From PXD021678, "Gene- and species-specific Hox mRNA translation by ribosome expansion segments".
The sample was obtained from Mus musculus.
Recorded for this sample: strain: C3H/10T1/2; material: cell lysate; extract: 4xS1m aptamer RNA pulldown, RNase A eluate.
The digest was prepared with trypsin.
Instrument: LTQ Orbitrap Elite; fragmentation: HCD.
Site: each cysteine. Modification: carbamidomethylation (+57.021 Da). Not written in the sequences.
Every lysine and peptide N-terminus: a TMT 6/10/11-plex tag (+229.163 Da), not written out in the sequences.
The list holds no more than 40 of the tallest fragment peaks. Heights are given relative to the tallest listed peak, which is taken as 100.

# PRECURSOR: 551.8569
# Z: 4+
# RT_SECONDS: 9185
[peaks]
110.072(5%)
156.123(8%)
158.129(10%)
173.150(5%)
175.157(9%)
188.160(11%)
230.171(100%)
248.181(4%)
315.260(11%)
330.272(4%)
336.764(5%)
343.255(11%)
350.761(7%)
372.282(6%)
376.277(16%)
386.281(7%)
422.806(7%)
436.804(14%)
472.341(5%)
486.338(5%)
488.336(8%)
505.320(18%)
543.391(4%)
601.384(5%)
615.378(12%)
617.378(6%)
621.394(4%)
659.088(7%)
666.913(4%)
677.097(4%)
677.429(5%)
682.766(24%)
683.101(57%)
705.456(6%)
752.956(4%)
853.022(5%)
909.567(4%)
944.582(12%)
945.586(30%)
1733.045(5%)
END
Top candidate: IKATVEELKEK - 0.99
Elemental formula: C89[13C]16H182N18[15N]4O27 | Error: +1.0 ppm | Bond coverage: 8 of 10 | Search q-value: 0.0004 | Species: Mus musculus | Order taken from the database: L8-K9
Fragment assignments: y(1) (376.277); y(2) (505.320); y(4)^2 (488.336); y(6)^2 (617.378); y(7)^2 (666.913); y(9)^2 (752.956); y(10)^3 (621.394); b(1) (343.255); b(2)^2 (350.761); b(3)^2 (386.281); b(4)^2 (436.804); b(5)^2 (486.338); b(7)^2 (615.378); a(1) (315.260); whole tag (230.171)